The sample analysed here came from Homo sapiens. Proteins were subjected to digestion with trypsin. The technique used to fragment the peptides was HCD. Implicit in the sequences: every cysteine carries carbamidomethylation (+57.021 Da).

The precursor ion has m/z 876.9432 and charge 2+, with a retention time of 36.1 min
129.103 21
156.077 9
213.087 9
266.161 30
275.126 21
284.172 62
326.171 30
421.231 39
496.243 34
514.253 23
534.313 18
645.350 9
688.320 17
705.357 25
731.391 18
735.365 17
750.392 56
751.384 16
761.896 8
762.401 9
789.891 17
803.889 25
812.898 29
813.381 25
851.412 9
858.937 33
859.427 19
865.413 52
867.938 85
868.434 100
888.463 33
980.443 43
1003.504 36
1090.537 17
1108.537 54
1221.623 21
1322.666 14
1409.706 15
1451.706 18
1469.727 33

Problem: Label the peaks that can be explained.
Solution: y2 +HK = 284.17 | y3 +H = 421.23 | y4 +I = 534.31 | y6 +SE = 750.39 | y7 +N[+0.9840] = 865.41 | y8 +D = 980.44 | y9 +K = 1108.54 | y10 +I = 1221.62 | y11 +T = 1322.67 | y12 +S = 1409.71 | y12++ = 705.36 | y13++ +L = 761.90 | b6 = 645.35 | b8 +KD = 888.46 | b9 +N[+0.9840] = 1003.50 | b10 +S = 1090.54 | b13 +EIH = 1469.73 | b13++ = 735.37 | b14++ +H = 803.89 | y1-H2O = 129.10 | y2-H2O = 266.16 | b2-H2O = 213.09 | b3-H2O = 326.17 | b5-H2O = 514.25 | b13-H2O = 1451.71 | precursor-H2O++ = 867.94 | precursor-NH3++ = 868.43 | HH internal = 275.13 | y13++ iso1 = 762.40

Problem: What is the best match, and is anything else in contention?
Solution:
#1 ETLSTIKDN[+0.9840]SEIHHK (confident)

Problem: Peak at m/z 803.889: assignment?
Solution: Assignment for m/z 803.889: b14++, i.e. the first 14 residues (ETLSTIKDNSEIHH), charge 2+.

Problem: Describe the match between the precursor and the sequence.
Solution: The theoretical m/z is 876.9418, which gives an error of +1.6 ppm.

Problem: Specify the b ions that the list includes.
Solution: b6, b8, b9, b10, b13 and b14.

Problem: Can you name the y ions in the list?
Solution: y2, y3, y4, y6, y7, y8, y9, y10, y11, y12 and y13.